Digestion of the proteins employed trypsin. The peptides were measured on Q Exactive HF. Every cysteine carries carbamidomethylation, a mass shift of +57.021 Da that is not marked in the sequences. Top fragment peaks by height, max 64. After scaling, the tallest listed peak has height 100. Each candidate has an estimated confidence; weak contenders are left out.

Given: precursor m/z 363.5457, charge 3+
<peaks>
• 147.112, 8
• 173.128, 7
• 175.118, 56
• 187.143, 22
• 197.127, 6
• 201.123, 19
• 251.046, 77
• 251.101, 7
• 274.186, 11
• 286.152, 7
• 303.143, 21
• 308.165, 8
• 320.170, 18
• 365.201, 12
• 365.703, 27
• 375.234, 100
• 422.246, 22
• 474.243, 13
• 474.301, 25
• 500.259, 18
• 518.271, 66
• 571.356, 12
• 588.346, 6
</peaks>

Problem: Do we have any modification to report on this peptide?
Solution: Negative.

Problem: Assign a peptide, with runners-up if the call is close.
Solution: YRPTPVTVR, probability 0.99

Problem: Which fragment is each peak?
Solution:
173.128 internal VT-CO
175.118 y1
197.127 internal PV
201.123 internal VT
274.186 y2
303.143 b2-NH3
308.165 b5²⁺
320.170 b2
375.234 y3
474.301 y4
500.259 b4-H2O
518.271 b4
571.356 y5

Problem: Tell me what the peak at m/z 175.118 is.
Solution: The ion observed at m/z 175.118 is y1. It represents the last residue (R), charge 1+.